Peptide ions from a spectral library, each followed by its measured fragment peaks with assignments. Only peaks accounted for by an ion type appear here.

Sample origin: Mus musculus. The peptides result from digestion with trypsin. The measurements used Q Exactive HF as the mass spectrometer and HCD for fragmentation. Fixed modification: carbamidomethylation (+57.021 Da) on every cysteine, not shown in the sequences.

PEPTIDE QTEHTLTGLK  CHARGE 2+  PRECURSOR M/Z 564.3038
• 129.102|1000 (y1-H2O)
• 130.086|590 (y1-NH3)
• 147.112|673 (y1)
• 212.100|304 (b2-H2O)
• 317.217|189 (y3)
• 418.265|128 (y4)
• 479.184|123 (b4-NH3)
• 555.300|231 (precursor-H2O²⁺)
• 555.795|262 (precursor-NH3²⁺)
• 580.233|172 (b5-NH3)
• 632.396|179 (y6)
• 769.452|109 (y7)
• 851.395|106 (b8-NH3)
• 898.503|100 (y8)
Probability correct: 0.99